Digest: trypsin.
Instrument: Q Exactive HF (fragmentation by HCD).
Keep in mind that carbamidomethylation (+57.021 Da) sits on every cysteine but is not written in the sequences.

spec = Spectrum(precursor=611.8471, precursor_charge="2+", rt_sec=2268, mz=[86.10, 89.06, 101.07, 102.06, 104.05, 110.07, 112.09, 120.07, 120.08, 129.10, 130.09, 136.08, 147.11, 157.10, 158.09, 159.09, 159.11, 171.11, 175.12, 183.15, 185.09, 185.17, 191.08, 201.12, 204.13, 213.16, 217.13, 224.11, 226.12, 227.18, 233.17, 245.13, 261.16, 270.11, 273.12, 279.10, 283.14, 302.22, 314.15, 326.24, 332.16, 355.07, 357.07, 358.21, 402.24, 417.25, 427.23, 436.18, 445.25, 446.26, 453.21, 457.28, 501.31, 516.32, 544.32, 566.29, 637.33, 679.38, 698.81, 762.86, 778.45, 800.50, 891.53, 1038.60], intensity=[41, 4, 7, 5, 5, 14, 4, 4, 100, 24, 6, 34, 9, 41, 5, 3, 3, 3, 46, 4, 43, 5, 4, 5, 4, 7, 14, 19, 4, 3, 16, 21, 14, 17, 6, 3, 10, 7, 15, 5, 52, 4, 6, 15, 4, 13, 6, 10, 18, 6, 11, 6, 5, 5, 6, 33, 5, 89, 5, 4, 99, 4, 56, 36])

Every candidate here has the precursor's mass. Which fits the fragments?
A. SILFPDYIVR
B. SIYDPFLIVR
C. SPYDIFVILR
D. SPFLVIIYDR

SPFLVIIYDR, listed as D. b and y ions matched: 2 for A, 2 for B, 3 for C and 11 for D.

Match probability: 99%
Labelled peaks:
86.10: Imm-L/I
112.09: Imm-R-NH3
120.08: Imm-F
136.08: Imm-Y
157.10: a2
158.09: y1-NH3
175.12: y1
185.09: b2
185.17: internal-LV-CO
213.16: internal-LV
217.13: internal-PF-CO
227.18: internal-II
233.17: internal-FL-CO
245.13: internal-PF
261.16: internal-FL
273.12: y2-NH3
279.10: internal-YD
314.15: b3-H2O
326.24: internal-LVI
332.16: b3
358.21: internal-PFL
417.25: a4
427.23: b4-H2O
436.18: y3-NH3
445.25: b4
453.21: y3
457.28: internal-PFLV
516.32: a5
544.32: b5
566.29: y4
679.38: y5
778.45: y6
891.53: y7
1038.60: y8